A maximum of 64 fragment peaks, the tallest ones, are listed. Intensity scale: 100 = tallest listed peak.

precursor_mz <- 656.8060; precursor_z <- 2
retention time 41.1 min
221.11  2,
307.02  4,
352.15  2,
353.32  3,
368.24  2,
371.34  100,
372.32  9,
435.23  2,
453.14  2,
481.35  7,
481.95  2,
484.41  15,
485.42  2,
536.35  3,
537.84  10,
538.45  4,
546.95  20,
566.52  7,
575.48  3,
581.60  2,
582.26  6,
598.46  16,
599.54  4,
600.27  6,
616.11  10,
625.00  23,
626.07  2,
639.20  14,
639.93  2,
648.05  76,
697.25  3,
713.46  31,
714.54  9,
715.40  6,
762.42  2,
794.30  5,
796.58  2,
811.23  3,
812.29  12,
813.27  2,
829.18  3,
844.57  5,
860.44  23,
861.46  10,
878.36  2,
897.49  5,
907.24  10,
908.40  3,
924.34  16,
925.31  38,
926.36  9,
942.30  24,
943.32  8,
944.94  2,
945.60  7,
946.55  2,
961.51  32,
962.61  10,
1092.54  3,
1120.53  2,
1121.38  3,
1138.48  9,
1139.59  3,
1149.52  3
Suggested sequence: YGMTM(+15.99)DNLPVR
Certainty: 99%
Other possibilities: none
Explained intensity: 81% | Backbone bonds with an ion: 9 of 10 | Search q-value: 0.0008 | Neutral mass: 1311.597 Da | Order not shown by the fragments: P9-V10
Interpreted peaks:
221.11: b2
352.15: b3
353.32: y3-H2O
371.34: y3
372.32: y3 isotope
435.23: b4-H2O
453.14: b4
481.35: y8(2+)
484.41: y4
485.42: y4 isotope
537.84: y9-H2O(2+)
546.95: y9(2+)
575.48: y10(2+)
582.26: b5-H2O
598.46: y5
599.54: y5 isotope
600.27: b5
648.05: precursor-H2O(2+)
697.25: b6-H2O
713.46: y6
714.54: y6 isotope
811.23: b7-H2O
812.29: b7-NH3
813.27: b7-NH3 isotope
829.18: b7
860.44: y7
861.46: y7 isotope
924.34: b8-H2O
925.31: b8-NH3
926.36: b8-NH3 isotope
942.30: b8
943.32: b8 isotope
961.51: y8
962.61: y8 isotope
1092.54: y9
1120.53: b10-H2O
1138.48: b10
1139.59: b10 isotope
1149.52: y10

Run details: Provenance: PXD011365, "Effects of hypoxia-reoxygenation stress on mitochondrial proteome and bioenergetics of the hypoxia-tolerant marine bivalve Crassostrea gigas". The sample was obtained from Magallana gigas. Recorded for this sample: material: gill mitochondria. Proteolytic enzyme: trypsin. Peptide fragmentation: CID. MS2 resolution: low (0.5 m/z tolerance).